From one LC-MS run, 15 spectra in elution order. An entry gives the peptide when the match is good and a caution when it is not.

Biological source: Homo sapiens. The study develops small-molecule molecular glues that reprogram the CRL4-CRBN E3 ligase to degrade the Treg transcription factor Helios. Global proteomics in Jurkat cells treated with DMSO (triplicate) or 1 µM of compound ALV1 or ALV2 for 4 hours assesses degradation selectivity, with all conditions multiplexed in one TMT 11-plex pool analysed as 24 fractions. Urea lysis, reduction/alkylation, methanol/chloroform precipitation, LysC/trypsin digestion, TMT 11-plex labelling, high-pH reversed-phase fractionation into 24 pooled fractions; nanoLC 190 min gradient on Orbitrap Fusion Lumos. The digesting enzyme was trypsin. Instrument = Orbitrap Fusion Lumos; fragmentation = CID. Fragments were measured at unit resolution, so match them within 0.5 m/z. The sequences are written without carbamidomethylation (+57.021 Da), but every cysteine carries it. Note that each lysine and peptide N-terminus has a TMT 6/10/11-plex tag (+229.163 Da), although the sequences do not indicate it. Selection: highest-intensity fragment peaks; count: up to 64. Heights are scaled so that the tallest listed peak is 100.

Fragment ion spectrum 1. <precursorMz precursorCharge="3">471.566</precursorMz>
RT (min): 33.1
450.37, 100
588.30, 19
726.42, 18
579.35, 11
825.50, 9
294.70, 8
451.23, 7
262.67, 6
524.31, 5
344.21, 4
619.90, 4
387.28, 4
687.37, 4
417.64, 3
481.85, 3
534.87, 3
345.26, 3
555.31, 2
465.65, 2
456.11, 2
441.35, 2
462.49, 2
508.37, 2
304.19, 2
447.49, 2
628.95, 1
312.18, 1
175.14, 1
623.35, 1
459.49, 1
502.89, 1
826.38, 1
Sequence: DYAFVHM(ox)ER [confident]
Explained intensity: 42%
Assignments:
y4	588.30
b4	726.42
b3	579.35
b5	825.50
y4 2+	294.70
y5 2+	344.21
b8 2+	619.90
y5	687.37
y6 2+	417.64
b6 2+	481.85
y8 2+	534.87
b1	345.26
b7 2+	555.31
precursor-H2O 3+	465.65
y2	304.19
y1	175.14
b5 isotope	826.38

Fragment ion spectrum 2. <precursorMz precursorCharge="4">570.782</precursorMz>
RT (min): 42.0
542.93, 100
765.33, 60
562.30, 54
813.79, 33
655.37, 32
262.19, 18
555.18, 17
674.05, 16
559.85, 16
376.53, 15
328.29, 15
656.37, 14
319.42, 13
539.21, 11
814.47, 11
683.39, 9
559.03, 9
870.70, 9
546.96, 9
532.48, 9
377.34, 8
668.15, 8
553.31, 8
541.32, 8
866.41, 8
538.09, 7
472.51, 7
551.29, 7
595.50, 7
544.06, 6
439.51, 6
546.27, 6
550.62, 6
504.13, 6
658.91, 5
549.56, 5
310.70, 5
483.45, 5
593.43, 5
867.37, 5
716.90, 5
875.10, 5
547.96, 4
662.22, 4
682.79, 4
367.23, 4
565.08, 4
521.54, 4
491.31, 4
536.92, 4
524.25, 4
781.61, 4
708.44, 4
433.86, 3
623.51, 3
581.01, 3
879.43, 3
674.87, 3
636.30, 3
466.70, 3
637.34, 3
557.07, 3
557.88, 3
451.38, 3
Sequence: HSSNPPLESHVGWVM(ox)DSR [confident]
Explained intensity: 49%
Protein: La-related protein 1 (LARP1, Q6PKG0)
Assignments:
y14 3+ or y9-H2O 2+	542.93
y13 2+	765.33
y14 2+	813.79
b4	655.37
y2	262.19
b16 3+	674.05
b4 2+	328.29
b4 isotope	656.37
y15 2+ or b14-NH3 2+	870.70
b13 3+	553.31
b3	541.32
y7	866.41
y10 2+	595.50
y7 isotope	867.37
b1	367.23
y4	524.25

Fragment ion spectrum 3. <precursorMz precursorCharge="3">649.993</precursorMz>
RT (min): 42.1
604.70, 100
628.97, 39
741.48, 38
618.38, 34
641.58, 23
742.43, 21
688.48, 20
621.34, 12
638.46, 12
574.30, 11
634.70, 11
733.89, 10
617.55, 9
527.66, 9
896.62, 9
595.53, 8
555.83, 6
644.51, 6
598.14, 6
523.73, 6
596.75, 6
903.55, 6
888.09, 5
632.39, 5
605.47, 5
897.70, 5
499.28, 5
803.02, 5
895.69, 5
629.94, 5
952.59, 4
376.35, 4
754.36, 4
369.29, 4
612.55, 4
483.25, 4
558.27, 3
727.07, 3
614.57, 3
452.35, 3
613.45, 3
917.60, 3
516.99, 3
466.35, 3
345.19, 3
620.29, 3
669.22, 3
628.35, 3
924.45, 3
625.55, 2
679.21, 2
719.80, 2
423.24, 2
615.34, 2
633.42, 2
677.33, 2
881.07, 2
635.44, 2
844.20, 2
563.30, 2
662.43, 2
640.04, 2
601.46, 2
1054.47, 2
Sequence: DPGLEPGPDSPGGSSPPR [fairly confident]
Explained intensity: 36%
Protein: Piezo-type mechanosensitive ion channel component 1 (PIEZO1, Q92508)
Assignments:
y13 2+	604.70
b5	741.48
b5 isotope	742.43
y11 2+	527.66
y12 2+	555.83
b3	499.28
y8	754.36
y3	369.29
b1	345.19

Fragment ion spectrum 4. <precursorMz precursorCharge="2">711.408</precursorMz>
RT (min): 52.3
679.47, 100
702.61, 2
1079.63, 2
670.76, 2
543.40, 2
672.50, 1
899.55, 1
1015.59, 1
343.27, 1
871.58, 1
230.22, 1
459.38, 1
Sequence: IAEENIM(ox)K [fairly confident]
Explained intensity: 7%
Protein: Protein FAM50A (FAM50A, Q14320)
Assignments:
precursor-H2O 2+	702.61
b3	543.40
b4	672.50
b6	899.55
b1	343.27

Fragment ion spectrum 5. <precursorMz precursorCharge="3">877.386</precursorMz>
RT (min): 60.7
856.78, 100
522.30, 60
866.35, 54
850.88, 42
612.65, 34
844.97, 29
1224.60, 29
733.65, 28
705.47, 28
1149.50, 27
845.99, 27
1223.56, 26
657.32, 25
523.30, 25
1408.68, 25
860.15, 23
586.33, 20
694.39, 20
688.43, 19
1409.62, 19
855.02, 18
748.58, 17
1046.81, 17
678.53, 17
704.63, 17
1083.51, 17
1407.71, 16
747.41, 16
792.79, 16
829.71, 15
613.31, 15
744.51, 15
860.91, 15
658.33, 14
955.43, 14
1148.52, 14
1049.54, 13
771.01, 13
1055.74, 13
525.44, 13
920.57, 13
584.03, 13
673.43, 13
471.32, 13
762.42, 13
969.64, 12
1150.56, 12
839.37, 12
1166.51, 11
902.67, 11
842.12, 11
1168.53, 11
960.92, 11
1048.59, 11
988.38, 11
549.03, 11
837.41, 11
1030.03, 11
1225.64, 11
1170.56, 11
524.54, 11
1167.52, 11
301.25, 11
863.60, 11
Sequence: APGSDPFM(ox)SSGQGPNGGM(ox)GDPYSR [fairly confident]
Explained intensity: 32%
Protein: AT-rich interactive domain-containing protein 1A (ARID1A, O14497)
Assignments:
y4	522.30
y12 2+	612.65
y11-NH3	1149.50
y12	1223.56
b5	657.32
y4 isotope	523.30
y14	1408.68
y6	694.39
y14 isotope	1409.62
y15 2+	748.58
b12 2+ or y14 2+	704.63
b12	1407.71
y9	955.43
y11-H2O	1148.52
y11 2+	584.03
y11-NH3 isotope	1150.56
y11	1166.51
b8	1048.59
b1	301.25

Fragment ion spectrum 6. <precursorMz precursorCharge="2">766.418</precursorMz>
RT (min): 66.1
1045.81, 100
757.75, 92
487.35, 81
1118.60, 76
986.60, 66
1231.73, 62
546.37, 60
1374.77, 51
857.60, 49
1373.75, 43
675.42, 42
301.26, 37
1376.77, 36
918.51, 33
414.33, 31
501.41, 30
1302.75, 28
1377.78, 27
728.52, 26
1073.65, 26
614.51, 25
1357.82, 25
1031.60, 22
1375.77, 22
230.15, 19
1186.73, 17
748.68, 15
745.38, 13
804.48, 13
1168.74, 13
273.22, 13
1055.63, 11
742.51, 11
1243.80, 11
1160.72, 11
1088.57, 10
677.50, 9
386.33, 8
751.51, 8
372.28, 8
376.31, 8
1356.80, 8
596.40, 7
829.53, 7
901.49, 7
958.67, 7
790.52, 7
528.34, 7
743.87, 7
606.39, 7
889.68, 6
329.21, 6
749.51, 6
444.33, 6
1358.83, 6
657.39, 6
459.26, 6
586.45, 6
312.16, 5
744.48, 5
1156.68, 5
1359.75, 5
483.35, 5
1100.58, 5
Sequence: AAELQTGLETNR [confident]
Explained intensity: 29%
Protein: Centrosomal protein of 57 kDa (CEP57, Q86XR8)
Assignments:
precursor-H2O 2+	757.75
y11	1231.73
b1	301.26
y8	918.51
b3	501.41
b4	614.51
b11	1357.82
y9	1031.60
a1	273.22
b5	742.51
b10	1243.80
y10	1160.72
b4-H2O	596.40
y8-NH3	901.49
y7	790.52
b11 isotope	1358.83
a4	586.45
b3-H2O	483.35

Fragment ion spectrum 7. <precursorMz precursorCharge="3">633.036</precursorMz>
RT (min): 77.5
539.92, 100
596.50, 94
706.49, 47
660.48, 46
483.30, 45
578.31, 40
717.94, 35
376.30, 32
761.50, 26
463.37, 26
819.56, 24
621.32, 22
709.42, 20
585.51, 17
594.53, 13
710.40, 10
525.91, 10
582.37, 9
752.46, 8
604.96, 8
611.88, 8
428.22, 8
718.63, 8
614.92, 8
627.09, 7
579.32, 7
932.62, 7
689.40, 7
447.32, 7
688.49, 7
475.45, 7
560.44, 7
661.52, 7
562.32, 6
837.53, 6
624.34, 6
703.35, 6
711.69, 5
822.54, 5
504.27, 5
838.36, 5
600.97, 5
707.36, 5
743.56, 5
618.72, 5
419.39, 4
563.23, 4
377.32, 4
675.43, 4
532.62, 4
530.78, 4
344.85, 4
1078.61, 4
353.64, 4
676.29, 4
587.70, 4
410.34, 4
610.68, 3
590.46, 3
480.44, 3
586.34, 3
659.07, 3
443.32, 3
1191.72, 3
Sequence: LHGTAQQLLQDSK [confident]
Explained intensity: 73%
Protein: Serine/threonine-protein kinase N2 (PKN2, Q16513)
Assignments:
b8 2+	539.92
b9 2+	596.50
y4	706.49
b10 2+	660.48
b7 2+	483.30
y3	578.31
b11 2+	717.94
y1	376.30
b12 2+	761.50
y2	463.37
y5	819.56
y9-H2O 2+ or b4-NH3	621.32
b5 or y11 2+	709.42
b12-H2O 2+	752.46
y3 isotope	579.32
y6	932.62
y4-NH3	689.40
y4-H2O	688.49
y3-H2O	560.44
b6	837.53
y4 isotope	707.36
b6 2+	419.39
y1 isotope	377.32
b8	1078.61
b2	480.44
b9	1191.72

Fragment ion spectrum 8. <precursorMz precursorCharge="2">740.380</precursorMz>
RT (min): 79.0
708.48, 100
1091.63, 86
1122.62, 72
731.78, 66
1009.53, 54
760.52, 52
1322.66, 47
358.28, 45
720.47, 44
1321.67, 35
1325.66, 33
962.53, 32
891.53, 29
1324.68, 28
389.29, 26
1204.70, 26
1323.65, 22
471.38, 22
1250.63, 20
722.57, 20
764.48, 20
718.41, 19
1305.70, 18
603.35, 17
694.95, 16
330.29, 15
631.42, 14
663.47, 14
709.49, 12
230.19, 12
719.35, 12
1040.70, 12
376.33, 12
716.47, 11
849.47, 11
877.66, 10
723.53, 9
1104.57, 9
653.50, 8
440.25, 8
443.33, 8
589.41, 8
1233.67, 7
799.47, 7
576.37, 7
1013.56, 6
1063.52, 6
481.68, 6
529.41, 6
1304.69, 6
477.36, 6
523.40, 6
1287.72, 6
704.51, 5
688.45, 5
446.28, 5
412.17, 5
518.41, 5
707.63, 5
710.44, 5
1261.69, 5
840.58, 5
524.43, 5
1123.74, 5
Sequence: QICEMAELTR [confident]
Explained intensity: 54%
Protein: Centrosome-associated protein 350 (CEP350, Q5VT06)
Assignments:
b7	1091.63
y9	1122.62
precursor-H2O 2+	731.78
y8	1009.53
b4	760.52
b1	358.28
y6	720.47
b6	962.53
b5	891.53
y3	389.29
b8	1204.70
b2	471.38
b9	1305.70
a3	603.35
a1	330.29
b3	631.42
y7	849.47
y9-H2O	1104.57
a2	443.33
y5	589.41
a7	1063.52
b9-H2O	1287.72
y4	518.41
y9 isotope	1123.74

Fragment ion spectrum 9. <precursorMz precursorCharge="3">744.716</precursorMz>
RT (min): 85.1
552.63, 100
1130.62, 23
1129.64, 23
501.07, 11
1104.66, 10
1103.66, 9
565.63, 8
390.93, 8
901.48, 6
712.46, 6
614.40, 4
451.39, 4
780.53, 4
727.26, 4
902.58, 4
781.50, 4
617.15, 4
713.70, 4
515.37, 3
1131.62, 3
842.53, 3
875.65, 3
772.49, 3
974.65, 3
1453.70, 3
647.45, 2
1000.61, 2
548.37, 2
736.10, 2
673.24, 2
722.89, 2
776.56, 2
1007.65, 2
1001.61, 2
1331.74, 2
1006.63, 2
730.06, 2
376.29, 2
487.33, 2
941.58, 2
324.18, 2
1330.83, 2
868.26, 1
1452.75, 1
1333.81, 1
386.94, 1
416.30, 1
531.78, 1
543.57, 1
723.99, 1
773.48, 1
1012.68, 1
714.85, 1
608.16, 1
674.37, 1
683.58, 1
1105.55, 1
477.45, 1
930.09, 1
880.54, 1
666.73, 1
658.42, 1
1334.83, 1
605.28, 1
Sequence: GAADEVEVEPPEPPGPVASR [fairly confident]
Explained intensity: 57%
Protein: NFATC2-interacting protein (NFATC2IP, Q8NCF5)
Assignments:
y11 2+	552.63
b9	1129.64
b8 2+	501.07
y11	1103.66
b9 2+	565.63
y8 2+	390.93
b7	901.48
y12 2+	617.15
b6	772.49
b8	1000.61
y13	1331.74
y10	1006.63
b12	1452.75
b6 isotope	773.48

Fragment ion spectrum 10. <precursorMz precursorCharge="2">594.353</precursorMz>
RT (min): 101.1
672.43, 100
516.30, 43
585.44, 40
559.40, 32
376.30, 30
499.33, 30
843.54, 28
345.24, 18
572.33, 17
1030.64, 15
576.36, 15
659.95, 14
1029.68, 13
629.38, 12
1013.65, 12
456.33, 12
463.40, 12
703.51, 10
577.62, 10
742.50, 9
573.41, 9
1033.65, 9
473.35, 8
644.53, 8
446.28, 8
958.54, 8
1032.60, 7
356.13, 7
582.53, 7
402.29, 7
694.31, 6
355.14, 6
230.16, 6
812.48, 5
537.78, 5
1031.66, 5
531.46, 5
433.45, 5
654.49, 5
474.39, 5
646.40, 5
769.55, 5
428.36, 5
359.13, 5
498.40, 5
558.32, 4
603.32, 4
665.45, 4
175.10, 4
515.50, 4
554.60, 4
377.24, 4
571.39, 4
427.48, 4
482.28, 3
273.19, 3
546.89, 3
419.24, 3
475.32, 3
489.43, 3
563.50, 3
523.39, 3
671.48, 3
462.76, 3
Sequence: DTLLPPFR [confident]
Explained intensity: 53%
Protein: Apoptosis-stimulating of p53 protein 2 (TP53BP2, Q13625)
Assignments:
b4	672.43
y4	516.30
precursor-H2O 2+	585.44
b3	559.40
y4-NH3	499.33
y7	843.54
b1	345.24
y5	629.38
b7	1013.65
y6	742.50
b2	446.28
y3-NH3	402.29
a3	531.46
b4-H2O	654.49
b5	769.55
b2-H2O	428.36
y1	175.10
y3	419.24

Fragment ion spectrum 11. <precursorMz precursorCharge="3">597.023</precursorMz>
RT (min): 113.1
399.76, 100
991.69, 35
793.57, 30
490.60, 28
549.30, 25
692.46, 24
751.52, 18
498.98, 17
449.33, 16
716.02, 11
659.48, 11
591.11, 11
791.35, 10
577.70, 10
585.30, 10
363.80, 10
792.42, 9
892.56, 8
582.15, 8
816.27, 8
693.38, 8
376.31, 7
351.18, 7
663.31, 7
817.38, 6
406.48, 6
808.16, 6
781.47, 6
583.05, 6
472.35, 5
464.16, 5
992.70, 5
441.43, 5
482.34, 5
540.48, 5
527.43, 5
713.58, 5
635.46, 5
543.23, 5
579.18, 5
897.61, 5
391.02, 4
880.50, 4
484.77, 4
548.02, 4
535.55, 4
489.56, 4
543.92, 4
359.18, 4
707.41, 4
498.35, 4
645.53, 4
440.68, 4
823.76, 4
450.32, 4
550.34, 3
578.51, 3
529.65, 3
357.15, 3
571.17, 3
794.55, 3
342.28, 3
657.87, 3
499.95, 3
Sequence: RLPSDVVTGYLALR [confident]
Explained intensity: 58%
Protein: INO80 complex subunit C (INO80C, Q6PI98)
Assignments:
b5 2+	399.76
y9	991.69
y7	793.57
b8 2+	549.30
y6	692.46
b12 2+	751.52
b7 2+	498.98
b6 2+	449.33
b11 2+	716.02
b10 2+	659.48
precursor-H2O 3+	591.11
b9 2+	577.70
y8	892.56
y6 isotope	693.38
y4	472.35
y9 isotope	992.70
y5	635.46
b6	897.61
y3	359.18
y7 isotope	794.55

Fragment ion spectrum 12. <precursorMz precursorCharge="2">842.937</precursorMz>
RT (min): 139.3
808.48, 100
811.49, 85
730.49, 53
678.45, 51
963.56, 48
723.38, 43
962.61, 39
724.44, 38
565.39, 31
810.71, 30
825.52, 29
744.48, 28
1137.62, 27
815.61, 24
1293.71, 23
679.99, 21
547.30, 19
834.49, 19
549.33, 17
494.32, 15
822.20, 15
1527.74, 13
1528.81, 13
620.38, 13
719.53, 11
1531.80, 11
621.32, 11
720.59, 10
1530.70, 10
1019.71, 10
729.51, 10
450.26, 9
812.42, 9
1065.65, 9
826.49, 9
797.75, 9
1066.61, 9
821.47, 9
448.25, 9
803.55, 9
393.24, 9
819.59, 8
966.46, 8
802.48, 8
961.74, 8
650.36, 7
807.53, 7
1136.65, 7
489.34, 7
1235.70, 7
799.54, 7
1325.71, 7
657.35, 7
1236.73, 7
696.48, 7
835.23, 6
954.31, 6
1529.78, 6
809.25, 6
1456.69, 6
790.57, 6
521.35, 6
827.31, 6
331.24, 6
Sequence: YGVAVQDFAGSWR [fairly confident]
Explained intensity: 18%
Protein: Calmin (CLMN, Q96JQ2)
Assignments:
y6	723.38
b7	962.61
b3	549.33
b4	620.38
b5	719.53
b2	450.26
y9	1065.65
y7-NH3	821.47
y3	448.25
b1	393.24
y8	966.46
y10	1136.65
y11	1235.70
a3	521.35

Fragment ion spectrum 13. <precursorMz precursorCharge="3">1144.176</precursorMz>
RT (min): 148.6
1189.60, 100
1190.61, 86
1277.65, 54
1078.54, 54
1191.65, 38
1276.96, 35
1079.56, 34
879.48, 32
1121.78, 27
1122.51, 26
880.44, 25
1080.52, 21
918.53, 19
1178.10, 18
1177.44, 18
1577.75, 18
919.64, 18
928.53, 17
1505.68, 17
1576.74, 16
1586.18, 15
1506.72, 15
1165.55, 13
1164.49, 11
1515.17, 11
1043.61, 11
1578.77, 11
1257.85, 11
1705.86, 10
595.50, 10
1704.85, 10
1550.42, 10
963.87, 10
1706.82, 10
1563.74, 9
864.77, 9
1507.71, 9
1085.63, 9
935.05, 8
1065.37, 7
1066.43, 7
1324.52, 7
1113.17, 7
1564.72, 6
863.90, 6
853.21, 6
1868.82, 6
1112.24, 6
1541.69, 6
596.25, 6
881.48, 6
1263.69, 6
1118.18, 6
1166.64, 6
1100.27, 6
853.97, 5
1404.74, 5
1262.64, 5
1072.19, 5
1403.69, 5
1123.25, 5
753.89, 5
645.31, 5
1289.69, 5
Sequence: AESQCLCPSGWAGAYCDVPNVSCDIAASR [fairly confident]
Explained intensity: 55%
Protein: Neurogenic locus notch homolog protein 2 (NOTCH2, Q04721)
Assignments:
y11	1189.60
y11 isotope	1190.61
b7	1078.54
b21 2+	1276.96
b7 isotope	1079.56
y8	879.48
b18 2+	1121.78
b6	918.53
y22 2+	1177.44
b12 isotope	1577.75
b11	1505.68
b12	1576.74
b11 isotope	1506.72
b14 isotope	1705.86
y11 2+	595.50
b14	1704.85
y18 2+	963.87
y14	1563.74
y14 isotope	1564.72
y15 2+	863.90
b14 2+	853.21
y13 isotope	1404.74
b9	1262.64
b17 2+	1072.19
y13	1403.69
b4	645.31

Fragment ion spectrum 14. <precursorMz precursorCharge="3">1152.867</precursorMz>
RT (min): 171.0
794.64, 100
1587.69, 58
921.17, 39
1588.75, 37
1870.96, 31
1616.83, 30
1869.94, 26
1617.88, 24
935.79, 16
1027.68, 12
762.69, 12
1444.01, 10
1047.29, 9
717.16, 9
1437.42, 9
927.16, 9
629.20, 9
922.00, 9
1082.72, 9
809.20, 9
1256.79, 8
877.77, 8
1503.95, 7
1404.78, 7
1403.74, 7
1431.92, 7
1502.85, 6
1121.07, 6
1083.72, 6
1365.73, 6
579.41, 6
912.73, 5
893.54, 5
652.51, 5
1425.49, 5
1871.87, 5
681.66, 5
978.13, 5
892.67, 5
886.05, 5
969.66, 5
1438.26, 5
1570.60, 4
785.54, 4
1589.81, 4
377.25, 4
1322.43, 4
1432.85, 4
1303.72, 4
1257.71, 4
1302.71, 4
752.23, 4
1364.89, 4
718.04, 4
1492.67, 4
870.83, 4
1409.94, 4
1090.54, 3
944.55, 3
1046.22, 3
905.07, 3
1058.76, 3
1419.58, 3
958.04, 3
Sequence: FPPLGGGGGIGYEANPGVPPATMSGSMM(ox)GSDM(ox)R [doubtful] or FPPLGGGGGIGYEANPGVPPATMSGSM(ox)MGSDM(ox)R [doubtful] or FPPLGGGGGIGYEANPGVPPATMSGSM(ox)M(ox)GSDMR [doubtful] or FPPLGGGGGIGYEANPGVPPATM(ox)SGSMMGSDM(ox)R [doubtful]
Too few site-determining ions to place the modification firmly.
Assignments for the leading candidate:
y15 2+	794.64
y15	1587.69
y18 2+	921.17
y15 isotope	1588.75
b18 isotope	1870.96
b15	1616.83
b18	1869.94
b15 isotope	1617.88
b18 2+	935.79
y30 2+	1444.01
b10	1082.72
b15 2+	809.20
b14 isotope	1503.95
a13	1403.74
b13	1431.92
b14	1502.85
b10 isotope	1083.72
y19 2+	978.13
b17 2+	886.05
b9	969.66
y15-NH3	1570.60
b1	377.25
y12	1322.43
b13 isotope	1432.85
b12	1302.71
y10	1090.54

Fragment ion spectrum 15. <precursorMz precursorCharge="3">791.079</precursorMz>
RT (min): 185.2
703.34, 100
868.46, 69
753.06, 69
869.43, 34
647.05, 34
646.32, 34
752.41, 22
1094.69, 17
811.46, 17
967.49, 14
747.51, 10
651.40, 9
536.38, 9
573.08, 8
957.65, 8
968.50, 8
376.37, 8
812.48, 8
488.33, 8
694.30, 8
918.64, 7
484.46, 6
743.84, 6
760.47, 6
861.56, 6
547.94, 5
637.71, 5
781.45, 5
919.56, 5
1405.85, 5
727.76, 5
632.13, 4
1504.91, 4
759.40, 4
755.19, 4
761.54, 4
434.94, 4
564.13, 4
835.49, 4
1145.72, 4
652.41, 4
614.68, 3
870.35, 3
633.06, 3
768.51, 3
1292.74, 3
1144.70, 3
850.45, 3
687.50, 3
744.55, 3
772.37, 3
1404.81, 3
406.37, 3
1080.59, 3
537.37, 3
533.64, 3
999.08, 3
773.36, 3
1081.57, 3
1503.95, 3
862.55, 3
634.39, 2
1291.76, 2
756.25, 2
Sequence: GVFINTGPEFLVGCDCK [confident]
Explained intensity: 60%
Protein: Histone-lysine N-methyltransferase SETDB1 (SETDB1, Q15047)
Assignments:
b11 2+	703.34
y5	868.46
y5 isotope	869.43
b10 2+	646.32
b12 2+	752.41
y4	811.46
y6	967.49
y3	651.40
y2	536.38
b9 2+	573.08
y6 isotope	968.50
y1	376.37
y4 isotope	812.48
b7	918.64
b5	760.47
b6	861.56
b7 isotope	919.56
y3 isotope	652.41
b9	1144.70
y5-H2O	850.45
b11	1404.81
y4 2+	406.37
y7	1080.59
y2 isotope	537.37
b12	1503.95
b6 isotope	862.55
y3-NH3	634.39
b10	1291.76